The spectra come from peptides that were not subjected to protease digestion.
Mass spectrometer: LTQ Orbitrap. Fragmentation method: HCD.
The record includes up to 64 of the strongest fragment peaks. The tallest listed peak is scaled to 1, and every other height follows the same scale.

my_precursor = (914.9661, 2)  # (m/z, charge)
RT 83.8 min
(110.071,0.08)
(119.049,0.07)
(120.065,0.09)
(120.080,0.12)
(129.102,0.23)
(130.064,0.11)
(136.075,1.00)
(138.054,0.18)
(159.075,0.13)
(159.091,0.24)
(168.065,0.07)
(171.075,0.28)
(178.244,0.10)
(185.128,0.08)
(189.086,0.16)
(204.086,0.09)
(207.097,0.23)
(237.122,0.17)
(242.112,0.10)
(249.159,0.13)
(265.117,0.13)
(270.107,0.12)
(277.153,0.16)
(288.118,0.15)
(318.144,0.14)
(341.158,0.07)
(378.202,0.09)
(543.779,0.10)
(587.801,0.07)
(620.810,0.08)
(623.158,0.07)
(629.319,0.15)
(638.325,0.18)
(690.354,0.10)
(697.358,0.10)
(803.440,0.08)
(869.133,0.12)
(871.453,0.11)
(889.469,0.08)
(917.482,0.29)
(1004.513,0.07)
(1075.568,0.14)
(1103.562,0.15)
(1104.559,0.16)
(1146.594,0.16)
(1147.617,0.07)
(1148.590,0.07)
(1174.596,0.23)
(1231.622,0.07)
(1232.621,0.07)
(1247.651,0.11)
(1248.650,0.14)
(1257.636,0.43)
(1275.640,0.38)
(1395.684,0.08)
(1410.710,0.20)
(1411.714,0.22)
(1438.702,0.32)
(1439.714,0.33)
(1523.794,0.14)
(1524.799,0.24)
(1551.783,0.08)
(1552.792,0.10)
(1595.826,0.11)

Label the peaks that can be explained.
120.065 is y1; 207.097 is y2; 288.118 is b3; 690.354 is b6; 803.440 is b7; 917.482 is b8; 1103.562 is b9; 1174.596 is b10; 587.801 is b10^2+; 1275.640 is b11; 638.325 is b11^2+; 1438.702 is b12; 1551.783 is b13; 189.086 is y2-H2O; 1523.794 is y13-H2O; 1524.799 is y13-NH3; 270.107 is b3-H2O; 1257.636 is b11-H2O; 629.319 is b11-H2O^2+; 159.075 is a2; 1075.568 is a9; 1146.594 is a10; 1247.651 is a11; 1410.710 is a12; 185.128 is internal LA; 237.122 is internal TY-CO; 249.159 is internal YL-CO; 265.117 is internal TY; 277.153 is internal YL; 378.202 is internal TYL; 120.080 is imm F; 136.075 is imm Y; 159.091 is imm W; 1104.559 is b9 isotope; 1248.650 is a11 isotope; 1411.714 is a12 isotope; 1439.714 is b12 isotope; 1552.792 is b13 isotope

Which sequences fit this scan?
ADTVFRLNWATYLAST - 99%

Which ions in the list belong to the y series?
y1 and y2.

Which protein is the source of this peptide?
Dipeptidyl peptidase 4 (DPP4, P27487), residues 555 to 570.